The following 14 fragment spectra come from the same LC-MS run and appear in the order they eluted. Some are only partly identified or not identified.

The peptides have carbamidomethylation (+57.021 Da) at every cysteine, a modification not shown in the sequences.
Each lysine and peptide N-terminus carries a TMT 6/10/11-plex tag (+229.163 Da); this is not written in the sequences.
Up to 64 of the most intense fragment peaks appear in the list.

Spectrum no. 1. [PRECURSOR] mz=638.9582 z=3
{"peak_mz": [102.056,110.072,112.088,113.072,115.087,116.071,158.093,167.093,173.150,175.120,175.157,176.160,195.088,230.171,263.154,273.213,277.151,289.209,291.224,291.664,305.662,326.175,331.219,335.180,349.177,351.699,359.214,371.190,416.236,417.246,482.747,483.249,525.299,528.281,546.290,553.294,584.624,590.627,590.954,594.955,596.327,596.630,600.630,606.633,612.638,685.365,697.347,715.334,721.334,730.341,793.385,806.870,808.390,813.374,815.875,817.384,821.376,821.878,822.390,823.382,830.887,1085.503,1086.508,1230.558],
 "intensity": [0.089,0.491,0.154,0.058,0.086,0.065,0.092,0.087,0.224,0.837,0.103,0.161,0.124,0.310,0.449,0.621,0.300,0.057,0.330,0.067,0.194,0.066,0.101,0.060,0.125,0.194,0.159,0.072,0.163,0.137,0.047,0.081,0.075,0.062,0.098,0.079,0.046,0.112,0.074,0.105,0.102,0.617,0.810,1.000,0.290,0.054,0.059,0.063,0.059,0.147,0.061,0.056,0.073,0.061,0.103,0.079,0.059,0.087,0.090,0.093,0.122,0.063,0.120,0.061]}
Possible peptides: {"EGHGSSS[Phospho]FDRELER": "toss-up", "EGHGSS[Phospho]SFDRELER": "toss-up"}
Fragment assignments (first sequence):
102.056 E immonium
110.072 H immonium
112.088 R-NH3 immonium
158.093 y1-NH3+
175.120 y1+
230.171 tag ion
277.151 b3++
305.662 b4++
331.219 a1+
349.177 b5++
351.699 y5++
359.214 b1+
416.236 b2+
417.246 y3+
482.747 y7++
525.299 a3+
528.281 y4-H2O+
546.290 y4+
553.294 b3+
685.365 y5-NH3+
697.347 b5+

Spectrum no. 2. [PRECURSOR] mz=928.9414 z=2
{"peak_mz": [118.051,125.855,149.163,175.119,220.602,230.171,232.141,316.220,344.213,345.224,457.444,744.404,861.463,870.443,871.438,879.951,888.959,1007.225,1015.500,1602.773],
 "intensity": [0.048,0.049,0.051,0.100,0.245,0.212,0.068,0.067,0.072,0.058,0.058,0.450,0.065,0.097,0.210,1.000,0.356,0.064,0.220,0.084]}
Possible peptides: {"NSSNTGVGS[Phospho]PSNTIGR": "likely", "NSS[Phospho]NTGVGSPSNTIGR": "long shot", "NS[Phospho]SNTGVGSPSNTIGR": "long shot"}
Fragment assignments (first sequence):
175.119 y1+
230.171 tag ion
232.141 y2+
316.220 a1+
344.213 b1+
345.224 y3+
744.404 y7+
870.443 y9-H3PO4+
879.951 precursor-H3PO4++
1015.500 b9-H3PO4+

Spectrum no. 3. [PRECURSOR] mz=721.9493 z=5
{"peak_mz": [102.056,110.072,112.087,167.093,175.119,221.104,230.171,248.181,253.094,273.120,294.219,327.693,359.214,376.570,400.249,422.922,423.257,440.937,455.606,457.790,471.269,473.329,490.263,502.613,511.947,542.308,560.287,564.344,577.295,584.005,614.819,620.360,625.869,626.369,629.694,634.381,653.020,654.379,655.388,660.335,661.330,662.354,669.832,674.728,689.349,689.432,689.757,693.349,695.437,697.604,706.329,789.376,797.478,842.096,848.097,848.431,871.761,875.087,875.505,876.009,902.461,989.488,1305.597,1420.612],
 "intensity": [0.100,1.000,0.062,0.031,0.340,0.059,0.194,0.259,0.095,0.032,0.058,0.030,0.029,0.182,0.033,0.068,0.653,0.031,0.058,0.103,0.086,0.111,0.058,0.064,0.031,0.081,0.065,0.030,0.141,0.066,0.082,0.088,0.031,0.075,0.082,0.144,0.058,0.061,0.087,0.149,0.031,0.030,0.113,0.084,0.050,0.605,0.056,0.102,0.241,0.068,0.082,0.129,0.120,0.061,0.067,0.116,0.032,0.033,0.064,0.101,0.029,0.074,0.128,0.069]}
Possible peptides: {"KTPEGRAS[Phospho]PALGSGHHDGSGDSLEM[Oxidation]SSLDR": "likely", "KT[Phospho]PEGRASPALGSGHHDGSGDSLEM[Oxidation]SSLDR": "long shot"}
Fragment assignments (first sequence):
102.056 E immonium
110.072 H immonium
112.087 R-NH3 immonium
175.119 y1+
230.171 tag ion
273.120 y2-NH3+
294.219 b1++
376.570 b6+++
400.249 b7+++
457.790 b4++
490.263 y4+
511.947 b10+++
577.295 y5+
634.381 b8-H3PO4++
660.335 y6-CH4SO+
662.354 b15+++
789.376 y7-CH4SO+
875.505 b14-H3PO4++
876.009 b14-H3PO4++ isotope
902.461 y8-CH4SO+
989.488 y9-CH4SO+
1305.597 y13-CH4SO+

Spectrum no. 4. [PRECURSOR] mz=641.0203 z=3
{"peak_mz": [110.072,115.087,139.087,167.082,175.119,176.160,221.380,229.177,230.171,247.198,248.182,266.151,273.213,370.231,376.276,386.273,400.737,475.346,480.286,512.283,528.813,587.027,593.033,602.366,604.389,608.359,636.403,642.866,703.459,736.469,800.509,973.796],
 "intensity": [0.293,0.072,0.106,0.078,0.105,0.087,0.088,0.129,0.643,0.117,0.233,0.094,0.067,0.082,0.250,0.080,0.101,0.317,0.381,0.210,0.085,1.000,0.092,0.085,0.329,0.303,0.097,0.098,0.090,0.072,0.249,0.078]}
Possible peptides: {"RVPAM[Oxidation]PGS[Phospho]PVEVK": "near certain"}
Fragment assignments:
230.171 tag ion
376.276 y1+
386.273 b1+
400.737 b5++
475.346 y2+
512.283 b8-H3PO4++
604.389 y3+
608.359 precursor-H3PO4+++
636.403 b4-NH3+
703.459 y4+
736.469 b5-CH4SO+
800.509 y5+

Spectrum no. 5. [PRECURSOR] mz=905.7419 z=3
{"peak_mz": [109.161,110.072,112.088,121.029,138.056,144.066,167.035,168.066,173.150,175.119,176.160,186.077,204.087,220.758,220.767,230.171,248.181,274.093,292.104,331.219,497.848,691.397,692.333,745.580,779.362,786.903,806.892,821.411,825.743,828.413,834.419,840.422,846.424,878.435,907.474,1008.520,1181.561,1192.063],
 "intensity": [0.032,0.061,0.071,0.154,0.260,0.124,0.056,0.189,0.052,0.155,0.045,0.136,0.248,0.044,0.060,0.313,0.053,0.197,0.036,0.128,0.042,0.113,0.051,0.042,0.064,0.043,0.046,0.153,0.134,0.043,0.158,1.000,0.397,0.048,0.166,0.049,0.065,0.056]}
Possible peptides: {"TVFNSETPS[Phospho]RQNS[Phospho]VSSNTSQR": "likely", "TVFNSET[Phospho]PSRQNS[Phospho]VSSNTSQR": "long shot"}
Fragment assignments (first sequence):
112.088 R-NH3 immonium
175.119 y1+
230.171 tag ion
331.219 b1+
691.397 b4+
692.333 y6+
779.362 y7+
786.903 b12-H3PO4++
878.435 y8+
907.474 b6+
1008.520 b7+

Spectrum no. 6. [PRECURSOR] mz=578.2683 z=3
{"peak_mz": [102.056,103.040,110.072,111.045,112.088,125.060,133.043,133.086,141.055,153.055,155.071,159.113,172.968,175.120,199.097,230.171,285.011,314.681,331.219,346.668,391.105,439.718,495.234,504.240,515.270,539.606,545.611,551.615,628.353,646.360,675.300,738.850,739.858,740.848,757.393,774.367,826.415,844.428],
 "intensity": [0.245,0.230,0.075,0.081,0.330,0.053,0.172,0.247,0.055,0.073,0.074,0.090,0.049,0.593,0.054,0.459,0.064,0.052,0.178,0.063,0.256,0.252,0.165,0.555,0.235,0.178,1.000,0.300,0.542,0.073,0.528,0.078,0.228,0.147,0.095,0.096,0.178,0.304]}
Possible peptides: {"T[Phospho]LSDESVCSNRR": "likely", "TLS[Phospho]DESVCSNRR": "long shot"}
Fragment assignments (first sequence):
102.056 E immonium
112.088 R-NH3 immonium
133.043 C(cam) immonium
175.120 y1+
230.171 tag ion
331.219 y2+
346.668 y5++
439.718 y7++
495.234 y8-H2O++
504.240 y8++
515.270 y4-NH3+
545.611 precursor-H3PO4+++
628.353 b4-H3PO4+
675.300 y5-NH3+
757.393 b5-H3PO4+
774.367 y6-NH3+
844.428 b6-H3PO4+

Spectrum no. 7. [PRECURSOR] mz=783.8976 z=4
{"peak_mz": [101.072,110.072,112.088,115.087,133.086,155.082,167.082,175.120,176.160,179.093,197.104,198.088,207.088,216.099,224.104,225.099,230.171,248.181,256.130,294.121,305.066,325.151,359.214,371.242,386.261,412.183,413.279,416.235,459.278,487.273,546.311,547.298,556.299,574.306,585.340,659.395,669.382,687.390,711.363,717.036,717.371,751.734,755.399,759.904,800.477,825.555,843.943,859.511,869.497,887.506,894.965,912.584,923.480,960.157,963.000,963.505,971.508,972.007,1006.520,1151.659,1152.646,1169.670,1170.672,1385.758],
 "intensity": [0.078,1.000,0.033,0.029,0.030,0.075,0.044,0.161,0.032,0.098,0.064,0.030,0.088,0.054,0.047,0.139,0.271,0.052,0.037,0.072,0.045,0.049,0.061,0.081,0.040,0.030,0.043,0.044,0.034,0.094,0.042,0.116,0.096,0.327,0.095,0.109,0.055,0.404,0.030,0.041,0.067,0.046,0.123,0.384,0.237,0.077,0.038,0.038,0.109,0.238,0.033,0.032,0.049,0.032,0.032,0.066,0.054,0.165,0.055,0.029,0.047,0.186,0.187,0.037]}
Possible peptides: {"EGASLLSHS[Phospho]PGTSSQSQPCSPKPVR": "near certain"}
Fragment assignments:
101.072 Q immonium
110.072 H immonium
112.088 R-NH3 immonium
155.082 PG internal
175.120 y1+
197.104 SH-CO internal
198.088 SQ-H2O internal
207.088 SH-H2O internal
216.099 SQ internal
225.099 SH internal
230.171 tag ion
256.130 PGT internal
305.066 HS[Phospho] internal
359.214 b1+
371.242 y3+
413.279 y5++
416.235 b2+
459.278 a3+
487.273 b3+
546.311 a4+
547.298 b9-H3PO4++
556.299 b4-H2O+
574.306 b4+
585.340 y8++
659.395 a5+
669.382 b5-H2O+
687.390 b5+
800.477 b6+
825.555 y5+
843.943 y13++
859.511 a7+
869.497 b7-H2O+
887.506 b7+
912.584 y6+
963.000 y16-NH3++
963.505 y16-NH3++ isotope
971.508 y16++
1151.659 y8-H2O+
1152.646 y8-NH3+
1169.670 y8+
1170.672 y8+ isotope

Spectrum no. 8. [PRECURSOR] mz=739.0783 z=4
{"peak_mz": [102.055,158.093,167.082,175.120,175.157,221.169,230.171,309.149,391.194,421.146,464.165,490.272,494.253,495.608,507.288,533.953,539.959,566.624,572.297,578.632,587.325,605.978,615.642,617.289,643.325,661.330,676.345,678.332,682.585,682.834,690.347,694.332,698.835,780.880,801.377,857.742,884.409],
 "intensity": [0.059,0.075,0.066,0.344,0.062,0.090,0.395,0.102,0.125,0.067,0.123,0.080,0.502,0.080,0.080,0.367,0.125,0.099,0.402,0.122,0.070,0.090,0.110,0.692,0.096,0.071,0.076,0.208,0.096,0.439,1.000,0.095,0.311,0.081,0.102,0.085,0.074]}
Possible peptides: {"ELDREDKASDDEM[Oxidation]M[Oxidation]T[Phospho]PESER": "likely", "ELDREDKAS[Phospho]DDEM[Oxidation]M[Oxidation]TPESER": "long shot"}
Fragment assignments (first sequence):
102.055 E immonium
158.093 y1-NH3+
175.120 y1+
230.171 tag ion
309.149 y5++
391.194 y3+
464.165 y7-H2O++
494.253 b6++
539.959 b10+++
587.325 b3+
617.289 y5+

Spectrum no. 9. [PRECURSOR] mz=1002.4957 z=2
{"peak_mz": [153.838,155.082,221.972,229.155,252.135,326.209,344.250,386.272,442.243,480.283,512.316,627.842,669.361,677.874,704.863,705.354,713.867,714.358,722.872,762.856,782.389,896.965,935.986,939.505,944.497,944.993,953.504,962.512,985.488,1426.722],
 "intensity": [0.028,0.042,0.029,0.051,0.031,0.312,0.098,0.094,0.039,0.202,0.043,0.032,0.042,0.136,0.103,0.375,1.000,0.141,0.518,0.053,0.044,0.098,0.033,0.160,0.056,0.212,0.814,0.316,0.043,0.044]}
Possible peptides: {"RGS[Phospho]QESELRGDPGPPL": "likely", "RGSQES[Phospho]ELRGDPGPPL": "long shot"}
Fragment assignments (first sequence):
155.082 PG internal
229.155 y2+
252.135 PGP internal
326.209 y3+
386.272 b1+
442.243 LRGD internal
480.283 y5+
512.316 b3-H3PO4+
627.842 b9-H3PO4++
713.867 b11-H3PO4++
762.856 b11++
953.504 precursor-H3PO4++
985.488 b7-H3PO4+
1426.722 b11-H3PO4+

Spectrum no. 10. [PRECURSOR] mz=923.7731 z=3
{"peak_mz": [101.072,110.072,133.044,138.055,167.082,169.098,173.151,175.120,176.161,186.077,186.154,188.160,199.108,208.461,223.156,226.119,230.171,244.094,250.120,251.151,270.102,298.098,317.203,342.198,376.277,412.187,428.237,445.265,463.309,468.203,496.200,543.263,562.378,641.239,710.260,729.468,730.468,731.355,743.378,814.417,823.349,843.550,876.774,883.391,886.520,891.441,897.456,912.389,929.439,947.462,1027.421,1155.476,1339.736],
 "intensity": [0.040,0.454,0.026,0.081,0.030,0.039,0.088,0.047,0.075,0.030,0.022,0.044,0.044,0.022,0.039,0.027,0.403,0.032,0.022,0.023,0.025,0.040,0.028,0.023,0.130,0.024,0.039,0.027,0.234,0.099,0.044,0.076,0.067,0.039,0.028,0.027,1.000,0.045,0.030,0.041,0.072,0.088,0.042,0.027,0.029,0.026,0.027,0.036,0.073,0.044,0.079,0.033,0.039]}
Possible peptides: {"S[Phospho]EDSLADQM[Oxidation]EPTCHLPAVSK": "near certain"}
Fragment assignments:
101.072 Q immonium
110.072 H immonium
133.044 C(cam) immonium
169.098 PA internal
199.108 PT internal
223.156 y2-H2O++
230.171 tag ion
244.094 DQ internal
251.151 HL internal
270.102 CH-CO internal
298.098 CH internal
376.277 y1+
428.237 b2-H3PO4+
463.309 y2+
496.200 PTCH internal
543.263 b3-H3PO4+
562.378 y3+
641.239 b3+
710.260 b4-H2O+
730.468 y5+
743.378 b5-H3PO4+
814.417 b6-H3PO4+
823.349 b5-H2O+
843.550 y6+
912.389 b6+
1027.421 b7+
1155.476 b8+

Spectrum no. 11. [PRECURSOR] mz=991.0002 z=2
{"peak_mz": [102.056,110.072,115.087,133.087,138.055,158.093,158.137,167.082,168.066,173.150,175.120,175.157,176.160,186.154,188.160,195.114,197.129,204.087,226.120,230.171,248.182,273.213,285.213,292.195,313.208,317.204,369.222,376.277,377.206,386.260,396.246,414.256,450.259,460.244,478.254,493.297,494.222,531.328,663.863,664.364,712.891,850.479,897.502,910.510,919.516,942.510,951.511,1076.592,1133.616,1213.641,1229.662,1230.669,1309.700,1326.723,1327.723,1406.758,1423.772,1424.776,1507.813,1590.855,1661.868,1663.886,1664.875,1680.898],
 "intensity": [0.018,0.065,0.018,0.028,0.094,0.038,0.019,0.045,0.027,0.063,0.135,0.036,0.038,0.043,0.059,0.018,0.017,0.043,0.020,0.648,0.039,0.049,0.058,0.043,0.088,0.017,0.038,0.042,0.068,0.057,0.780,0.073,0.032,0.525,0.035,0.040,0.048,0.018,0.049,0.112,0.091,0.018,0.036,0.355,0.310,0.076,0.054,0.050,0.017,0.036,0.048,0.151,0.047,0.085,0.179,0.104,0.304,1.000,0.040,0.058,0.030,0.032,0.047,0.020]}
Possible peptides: {"M[Oxidation]T[Phospho]PPPGPQYGVGSVLR": "very likely"}
Fragment assignments:
158.093 y1-NH3+
175.120 y1+
230.171 tag ion
377.206 b1+
460.244 b2-H3PO4+
494.222 b2-CH4SO+
531.328 y5+
663.863 y13++
850.479 y8+
1229.662 y12+
1309.700 y13-NH3+
1326.723 y13+
1423.772 y14+

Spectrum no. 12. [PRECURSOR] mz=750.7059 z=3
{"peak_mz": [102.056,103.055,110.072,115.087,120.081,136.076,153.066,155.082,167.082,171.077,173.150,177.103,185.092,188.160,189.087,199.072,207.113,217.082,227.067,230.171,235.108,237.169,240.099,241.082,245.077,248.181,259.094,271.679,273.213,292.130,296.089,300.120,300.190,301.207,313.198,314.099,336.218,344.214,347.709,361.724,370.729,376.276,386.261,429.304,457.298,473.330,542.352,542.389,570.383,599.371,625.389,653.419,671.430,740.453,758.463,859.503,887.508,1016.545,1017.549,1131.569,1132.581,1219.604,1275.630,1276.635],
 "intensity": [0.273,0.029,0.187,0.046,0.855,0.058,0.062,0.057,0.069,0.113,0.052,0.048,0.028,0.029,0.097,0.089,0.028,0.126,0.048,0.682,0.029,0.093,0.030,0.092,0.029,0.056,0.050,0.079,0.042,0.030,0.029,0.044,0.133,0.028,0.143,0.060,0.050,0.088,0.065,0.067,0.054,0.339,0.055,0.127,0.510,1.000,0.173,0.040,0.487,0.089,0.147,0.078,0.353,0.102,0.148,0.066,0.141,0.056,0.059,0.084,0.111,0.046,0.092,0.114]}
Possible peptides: {"GGLLTSEEDSGFSTS[Phospho]PK": "near certain"}
Fragment assignments:
102.056 E immonium
120.081 F immonium
171.077 TS-H2O internal
189.087 TS internal
199.072 SE-H2O internal
207.113 FS-CO internal
217.082 SE internal
227.067 ED-H2O internal
230.171 tag ion
235.108 FS internal
237.169 y2++
241.082 EE-H2O internal
245.077 ED internal
259.094 EE internal
271.679 y3-H3PO4++
292.130 SGF internal
344.214 b2+
376.276 y1+
429.304 a3+
457.298 b3+
473.330 y2+
542.352 y3-H3PO4+
542.389 a4+
570.383 b4+
653.419 b5-H2O+
671.430 b5+
740.453 b6-H2O+
758.463 b6+
887.508 b7+
1016.545 b8+
1017.549 b8+ isotope
1131.569 b9+
1132.581 b9+ isotope
1275.630 b11+
1276.635 b11+ isotope

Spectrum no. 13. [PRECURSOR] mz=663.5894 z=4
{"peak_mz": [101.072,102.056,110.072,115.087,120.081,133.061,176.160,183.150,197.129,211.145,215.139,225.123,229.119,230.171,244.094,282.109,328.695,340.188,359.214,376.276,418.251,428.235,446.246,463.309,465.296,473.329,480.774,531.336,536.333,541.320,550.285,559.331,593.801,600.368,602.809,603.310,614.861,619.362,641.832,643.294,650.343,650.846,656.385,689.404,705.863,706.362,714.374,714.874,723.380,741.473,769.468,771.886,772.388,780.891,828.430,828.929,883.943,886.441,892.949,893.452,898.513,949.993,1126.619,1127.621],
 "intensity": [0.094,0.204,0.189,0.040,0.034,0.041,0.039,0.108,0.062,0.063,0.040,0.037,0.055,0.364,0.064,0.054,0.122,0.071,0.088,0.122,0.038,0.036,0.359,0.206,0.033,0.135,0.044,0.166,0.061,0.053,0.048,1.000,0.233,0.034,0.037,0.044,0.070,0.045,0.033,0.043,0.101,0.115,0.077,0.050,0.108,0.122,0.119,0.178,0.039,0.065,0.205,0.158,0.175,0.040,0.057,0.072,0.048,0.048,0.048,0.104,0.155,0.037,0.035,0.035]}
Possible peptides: {"ESLPIELDQLSGRGS[Phospho]CHSK": "very likely", "ESLPIELDQLS[Phospho]GRGSCHSK": "long shot"}
Fragment assignments (first sequence):
101.072 Q immonium
102.056 E immonium
110.072 H immonium
183.150 LP-CO internal
211.145 LP internal
229.119 LD internal
230.171 tag ion
244.094 DQ internal
340.188 PIE internal
359.214 b1+
376.276 y1+
418.251 a2+
428.235 b2-H2O+
446.246 b2+
463.309 y2+
531.336 a3+
541.320 b3-H2O+
550.285 y8-H3PO4++
559.331 b3+
593.801 y9-H3PO4++
600.368 y3+
650.343 y10-H3PO4++
650.846 y10-H3PO4++ isotope
656.385 b4+
714.374 y11-H3PO4++
714.874 y11-H3PO4++ isotope
741.473 a5+
769.468 b5+
771.886 y12-H3PO4++
772.388 y12-H3PO4++ isotope
828.430 y13-H3PO4++
828.929 y13-H3PO4++ isotope
886.441 y6-H3PO4+
892.949 y14-H3PO4++
898.513 b6+
1126.619 b8+
1127.621 b8+ isotope

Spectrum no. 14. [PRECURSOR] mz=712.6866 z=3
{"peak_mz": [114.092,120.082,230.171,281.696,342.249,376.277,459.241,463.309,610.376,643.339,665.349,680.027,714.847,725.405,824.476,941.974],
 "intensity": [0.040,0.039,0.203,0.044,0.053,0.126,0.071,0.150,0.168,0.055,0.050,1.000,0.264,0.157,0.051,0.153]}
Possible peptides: {"NDVS[Phospho]RENSTVDFSK": "toss-up", "NDVSRENS[Phospho]TVDFSK": "long shot", "NDVSRENST[Phospho]VDFSK": "long shot"}
Fragment assignments (first sequence):
120.082 F immonium
230.171 tag ion
376.277 y1+
459.241 b2+
463.309 y2+
610.376 y3+
680.027 precursor-H3PO4+++
714.847 b11-H3PO4++
725.405 y4+
824.476 y5+

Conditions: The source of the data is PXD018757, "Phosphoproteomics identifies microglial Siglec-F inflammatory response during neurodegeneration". In terms of species, the sample is from Mus musculus. Sample conditions: method: TMT labelled, phosphopeptide enrichment, LC-MS/MS. Enzymatic digestion was performed using trypsin. Spectra were acquired by HCD fragmentation.